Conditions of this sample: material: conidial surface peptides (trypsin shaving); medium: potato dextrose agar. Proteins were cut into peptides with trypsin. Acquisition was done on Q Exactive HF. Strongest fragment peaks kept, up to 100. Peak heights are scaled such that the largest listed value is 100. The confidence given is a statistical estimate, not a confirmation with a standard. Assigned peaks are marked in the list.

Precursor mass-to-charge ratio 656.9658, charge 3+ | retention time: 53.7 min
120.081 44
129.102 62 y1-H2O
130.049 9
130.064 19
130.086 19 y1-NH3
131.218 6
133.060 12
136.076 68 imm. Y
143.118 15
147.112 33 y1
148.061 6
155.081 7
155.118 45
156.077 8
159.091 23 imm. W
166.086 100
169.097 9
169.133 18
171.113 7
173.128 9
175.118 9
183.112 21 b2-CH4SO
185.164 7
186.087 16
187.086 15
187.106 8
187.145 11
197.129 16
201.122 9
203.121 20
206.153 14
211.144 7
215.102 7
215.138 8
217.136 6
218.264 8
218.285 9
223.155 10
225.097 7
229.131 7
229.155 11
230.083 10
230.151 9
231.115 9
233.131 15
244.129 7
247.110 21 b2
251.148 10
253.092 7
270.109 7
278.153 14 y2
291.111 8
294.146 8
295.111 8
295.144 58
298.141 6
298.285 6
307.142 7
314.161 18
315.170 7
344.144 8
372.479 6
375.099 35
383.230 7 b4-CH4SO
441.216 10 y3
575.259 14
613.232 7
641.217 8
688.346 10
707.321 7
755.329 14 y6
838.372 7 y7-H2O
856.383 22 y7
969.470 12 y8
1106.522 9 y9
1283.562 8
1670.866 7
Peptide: VM[Oxidation]LSDWDHLTGQEYMK
Estimated confidence: confident
Mods: oxidation on M2
Elemental formula: C86H129N21O28S2
Peptide ends: one end was not made by the enzyme
Order not fixed by the main ion series: V1-M2, L3-D7, G11-E13